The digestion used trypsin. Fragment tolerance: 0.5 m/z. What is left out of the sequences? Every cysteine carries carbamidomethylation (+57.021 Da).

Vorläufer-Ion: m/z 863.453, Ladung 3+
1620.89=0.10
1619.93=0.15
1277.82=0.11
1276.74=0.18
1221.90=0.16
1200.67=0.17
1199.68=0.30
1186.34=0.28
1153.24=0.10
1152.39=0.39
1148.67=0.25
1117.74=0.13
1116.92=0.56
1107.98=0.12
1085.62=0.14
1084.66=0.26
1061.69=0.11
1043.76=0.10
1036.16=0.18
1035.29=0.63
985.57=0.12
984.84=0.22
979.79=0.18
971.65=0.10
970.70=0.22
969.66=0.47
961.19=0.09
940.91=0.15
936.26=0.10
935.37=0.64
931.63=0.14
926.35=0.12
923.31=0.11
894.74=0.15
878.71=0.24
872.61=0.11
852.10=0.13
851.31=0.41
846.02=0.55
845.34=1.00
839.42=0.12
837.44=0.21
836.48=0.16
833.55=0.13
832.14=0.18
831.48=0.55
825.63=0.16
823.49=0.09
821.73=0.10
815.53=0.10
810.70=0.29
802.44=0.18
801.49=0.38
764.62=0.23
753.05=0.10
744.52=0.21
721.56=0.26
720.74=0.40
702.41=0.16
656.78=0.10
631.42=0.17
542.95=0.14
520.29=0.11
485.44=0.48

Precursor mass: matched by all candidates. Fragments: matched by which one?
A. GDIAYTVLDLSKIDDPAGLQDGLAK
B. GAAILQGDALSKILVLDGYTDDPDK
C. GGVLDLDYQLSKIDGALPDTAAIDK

Answer: A
Matches (b and y ions) = 32 for A, 2 for B and 9 for C.

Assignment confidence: very strong
Interpreted peaks: 485.44 y10^2; 520.29 b5; 542.95 y11^2; 631.42 y6; 656.78 y13^2 or y19^3; 702.41 b7-18; 720.74 y14^2; 744.52 y7; 753.05 b14^2; 764.62 y15^2; 801.49 y8; 802.44 y8 13C; 810.70 b15^2; 815.53 b8-18; 833.55 b8; 872.61 y9; 878.71 y17^2; 894.74 b17^2; 923.31 b18^2; 935.37 y18^2; 969.66 y10; 970.70 y10 13C; 979.79 b19^2; 984.84 y19^2; 1035.29 y20^2; 1043.76 b20^2; 1061.69 b10; 1084.66 y11; 1085.62 y11 13C; 1116.92 y21^2; 1148.67 b11; 1152.39 y22^2; 1186.34 b23^2; 1199.68 y12; 1200.67 y12 13C; 1221.90 b24^2; 1276.74 b12; 1277.82 b12 13C; 1619.93 b15; 1620.89 b15 13C